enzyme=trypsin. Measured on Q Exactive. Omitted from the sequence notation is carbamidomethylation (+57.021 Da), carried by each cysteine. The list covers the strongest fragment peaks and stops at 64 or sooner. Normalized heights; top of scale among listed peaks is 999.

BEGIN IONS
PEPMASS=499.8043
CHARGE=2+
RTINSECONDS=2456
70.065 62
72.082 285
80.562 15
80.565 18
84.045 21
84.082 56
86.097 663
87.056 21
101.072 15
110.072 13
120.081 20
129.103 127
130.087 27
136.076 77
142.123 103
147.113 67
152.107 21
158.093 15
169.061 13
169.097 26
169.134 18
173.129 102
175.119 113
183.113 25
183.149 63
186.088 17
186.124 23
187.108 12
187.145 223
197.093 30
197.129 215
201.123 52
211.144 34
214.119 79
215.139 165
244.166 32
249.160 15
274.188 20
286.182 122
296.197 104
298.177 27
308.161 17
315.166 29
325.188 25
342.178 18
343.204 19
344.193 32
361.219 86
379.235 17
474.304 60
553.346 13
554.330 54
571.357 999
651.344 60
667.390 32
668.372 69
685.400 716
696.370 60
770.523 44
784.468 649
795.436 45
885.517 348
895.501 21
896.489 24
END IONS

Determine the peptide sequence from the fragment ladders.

From precursor m/z 499.8043 and charge 2+, the neutral mass comes to 997.594 Da.

Take water plus a proton (19.018) as the start and read the y series from the C-terminus:
y1 175.119: +156.101 = R
y2 274.188: +99.069 = V
y3 361.219: +87.031 = S
y4 474.304: +113.085 = L/I
y5 571.357: +97.053 = P
y6 685.400: +114.043 = N
y7 784.468: +99.068 = V
y8 885.517: +101.049 = T
Spacing between the final y ion and MH+: 113.08 = L/I

matched_peptide = ITVNPISVR; calculated_mass = 997.592 Da. Telling L from I takes more than these masses.

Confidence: 0.99
Ions assigned: imm(P) (70.065); imm(V) (72.082); imm(L/I) (86.097); imm(N) (87.056); y1-NH3 (158.093); int(SV-H2O) (169.097); int(TV-CO) (173.129); y1 (175.119); int(TV-H2O) (183.113); int(PI-CO) (183.149); int(VN-CO) (186.124); int(SV) (187.108); a2 (187.145); b2-H2O (197.129); int(TV) (201.123); int(PI) (211.144); int(VN) (214.119); b2 (215.139); y2 (274.188); y5^2 (286.182); b3-H2O (296.197); int(PIS) (298.177); int(TVN) (315.166); int(NPI) (325.188); y6^2 (343.204); y3-NH3 (344.193); y3 (361.219); y4 (474.304); y5-H2O (553.346); y5-NH3 (554.330); y5 (571.357); y6-H2O (667.390); y6-NH3 (668.372); y6 (685.400); y7 (784.468); y8 (885.517)